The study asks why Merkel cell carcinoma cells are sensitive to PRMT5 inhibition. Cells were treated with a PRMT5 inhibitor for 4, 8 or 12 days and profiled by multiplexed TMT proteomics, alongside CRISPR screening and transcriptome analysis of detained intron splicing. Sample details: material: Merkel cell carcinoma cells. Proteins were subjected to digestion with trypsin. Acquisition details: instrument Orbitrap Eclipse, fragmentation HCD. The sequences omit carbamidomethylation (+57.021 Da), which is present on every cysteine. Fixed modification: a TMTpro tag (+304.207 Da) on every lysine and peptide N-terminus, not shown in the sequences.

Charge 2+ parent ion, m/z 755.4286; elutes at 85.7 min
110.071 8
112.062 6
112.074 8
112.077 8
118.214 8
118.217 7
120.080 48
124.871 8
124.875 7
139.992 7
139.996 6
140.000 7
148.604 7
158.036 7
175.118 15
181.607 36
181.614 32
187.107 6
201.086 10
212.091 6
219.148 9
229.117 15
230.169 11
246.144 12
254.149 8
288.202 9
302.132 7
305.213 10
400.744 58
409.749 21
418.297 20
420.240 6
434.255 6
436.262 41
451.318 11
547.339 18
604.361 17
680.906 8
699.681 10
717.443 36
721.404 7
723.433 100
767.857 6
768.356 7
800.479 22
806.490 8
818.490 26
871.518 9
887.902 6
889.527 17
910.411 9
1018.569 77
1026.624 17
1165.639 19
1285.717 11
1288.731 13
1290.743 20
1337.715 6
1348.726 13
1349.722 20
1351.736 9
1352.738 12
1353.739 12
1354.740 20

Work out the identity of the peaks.
246.144 = y_2 +NL, 418.297 = b_1 +I, 547.339 = b_2 +E, 604.361 = b_3 +G, 717.443 = b_4 +L, 818.490 = b_5 +T, 889.527 = b_6 +A, 1018.569 = b_7 +E, 1165.639 = b_8 +F, 229.117 = y_2-NH3, 800.479 = b_5-H2O, 871.518 = b_6-H2O, 302.132 = internal TAE, 120.080 = immonium F, 305.213 = whole tag

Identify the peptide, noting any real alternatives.
IEGLTAEFVNL, 99%

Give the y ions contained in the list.
y2.

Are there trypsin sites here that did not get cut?
Zero missed sites.